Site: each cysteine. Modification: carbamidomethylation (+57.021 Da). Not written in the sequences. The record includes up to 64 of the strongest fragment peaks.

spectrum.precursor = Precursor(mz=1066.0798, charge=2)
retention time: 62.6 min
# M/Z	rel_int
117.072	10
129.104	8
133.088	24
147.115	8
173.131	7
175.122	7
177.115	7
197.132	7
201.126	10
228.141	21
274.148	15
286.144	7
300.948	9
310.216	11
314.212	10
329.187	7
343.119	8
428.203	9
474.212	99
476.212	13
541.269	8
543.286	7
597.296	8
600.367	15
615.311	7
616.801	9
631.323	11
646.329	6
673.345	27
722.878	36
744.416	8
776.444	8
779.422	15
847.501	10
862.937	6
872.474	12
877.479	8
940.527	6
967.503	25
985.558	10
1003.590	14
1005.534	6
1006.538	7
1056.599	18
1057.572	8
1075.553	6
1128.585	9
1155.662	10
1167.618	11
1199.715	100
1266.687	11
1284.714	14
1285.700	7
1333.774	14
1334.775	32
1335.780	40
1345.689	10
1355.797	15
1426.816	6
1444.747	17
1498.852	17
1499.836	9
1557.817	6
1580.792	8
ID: SETTTITLEVAIQLGDNAVR
Reliability: 90%
Other candidates: none close
Mods: none; Formula: C90H155N25O34; Calculated mass: 2130.1168 Da; Error: +13.2 ppm; Intensity explained: 16%; Bond coverage: 9 of 19; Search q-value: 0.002; Source protein: ATP synthase subunit beta (atpD, A0A2X0QPK8); Protein positions: 44-63; Species: Brochothrix thermosphacta; Residues the ladder does not order: S1-I6, T7-L8, G15-V19
Fragment assignments: {"1056.599": "y_10", "1498.852": "y_14", "1284.714": "y_12", "872.474": "y_8", "631.323": "y_6", "1266.687": "y_12-H2O", "985.558": "y_9", "1155.662": "y_11", "1128.585": "b_11-H2O", "744.416": "y_7", "1057.572": "p-NH3++", "615.311": "b_6-H2O", "175.122": "y_1", "1075.553": "b_10"}

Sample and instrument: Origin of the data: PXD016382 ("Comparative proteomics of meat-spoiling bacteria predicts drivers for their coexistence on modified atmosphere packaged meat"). Sample conditions: material: bacterial cells; medium: meat simulation medium; time: exponential growth phase. Peptides were produced with trypsin as the protease. Instrument: Q Exactive HF-X (fragmentation by HCD).